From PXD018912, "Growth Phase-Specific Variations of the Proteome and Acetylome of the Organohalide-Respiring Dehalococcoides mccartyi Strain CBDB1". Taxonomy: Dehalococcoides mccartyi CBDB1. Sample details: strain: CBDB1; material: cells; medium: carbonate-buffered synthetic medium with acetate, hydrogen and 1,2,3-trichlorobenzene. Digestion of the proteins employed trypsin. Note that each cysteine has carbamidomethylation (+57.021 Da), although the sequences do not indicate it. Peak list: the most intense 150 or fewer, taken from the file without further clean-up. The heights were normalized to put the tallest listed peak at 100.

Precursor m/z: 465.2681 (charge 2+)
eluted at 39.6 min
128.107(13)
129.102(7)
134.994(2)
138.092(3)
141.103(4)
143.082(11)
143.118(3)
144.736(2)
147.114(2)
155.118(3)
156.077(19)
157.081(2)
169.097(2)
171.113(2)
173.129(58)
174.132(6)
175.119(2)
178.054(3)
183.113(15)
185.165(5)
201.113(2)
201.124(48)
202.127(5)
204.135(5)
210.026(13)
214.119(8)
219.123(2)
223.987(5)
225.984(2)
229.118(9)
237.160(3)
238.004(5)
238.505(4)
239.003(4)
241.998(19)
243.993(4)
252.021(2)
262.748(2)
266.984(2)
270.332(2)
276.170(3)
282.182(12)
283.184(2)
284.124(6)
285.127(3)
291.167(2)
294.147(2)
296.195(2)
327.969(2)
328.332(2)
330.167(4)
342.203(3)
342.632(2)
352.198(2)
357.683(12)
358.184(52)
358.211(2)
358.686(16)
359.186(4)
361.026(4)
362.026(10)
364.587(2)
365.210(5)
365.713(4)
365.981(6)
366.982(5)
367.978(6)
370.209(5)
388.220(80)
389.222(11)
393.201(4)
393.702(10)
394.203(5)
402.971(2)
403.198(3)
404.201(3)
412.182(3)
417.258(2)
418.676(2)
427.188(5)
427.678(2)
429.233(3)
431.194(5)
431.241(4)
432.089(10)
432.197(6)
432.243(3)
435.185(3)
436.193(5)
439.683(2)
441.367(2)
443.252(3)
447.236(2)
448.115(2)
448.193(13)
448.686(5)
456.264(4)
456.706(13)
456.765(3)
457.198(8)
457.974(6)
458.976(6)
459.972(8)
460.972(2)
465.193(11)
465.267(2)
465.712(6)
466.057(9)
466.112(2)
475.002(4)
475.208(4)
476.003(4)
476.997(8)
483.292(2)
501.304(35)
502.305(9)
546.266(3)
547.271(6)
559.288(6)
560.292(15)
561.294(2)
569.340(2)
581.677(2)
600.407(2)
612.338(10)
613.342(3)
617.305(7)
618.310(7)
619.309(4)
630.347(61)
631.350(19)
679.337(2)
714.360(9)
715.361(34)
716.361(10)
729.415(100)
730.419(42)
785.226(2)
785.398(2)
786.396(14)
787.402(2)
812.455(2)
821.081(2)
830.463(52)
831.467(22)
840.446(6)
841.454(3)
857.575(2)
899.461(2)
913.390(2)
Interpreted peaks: 147.114: y1, 204.135: y2, 291.167: y3, 388.220: y4, 501.304: y5, 630.347: y6, 729.415: y7, 365.210: y7²⁺, 830.463: y8, 201.124: b2, 429.233: b4, 129.102: y1-H2O, 370.209: y4-H2O, 483.292: y5-H2O, 612.338: y6-H2O, 812.455: y8-H2O, 183.113: b2-H2O, 282.182: b3-H2O, 173.129: a2, 456.264: p-H2O²⁺, 465.267: p²⁺, 229.118: VE internal, 330.167: TVE internal, 342.203: VEL internal, 443.252: TVEL internal, 174.132: a2+i, 202.127: b2+i, 283.184: b3-H2O+i, 365.713: y7²⁺+i, 389.222: y4+i, 456.765: p-H2O²⁺+i, 502.305: y5+i, 613.342: y6-H2O+i, 631.350: y6+i, 730.419: y7+i, 831.467: y8+i
Likeliest peptide: VTVELPSGK, confident, 99%
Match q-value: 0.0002
Taxon: Dehalococcoides mccartyi
Residues whose order the peaks leave open: none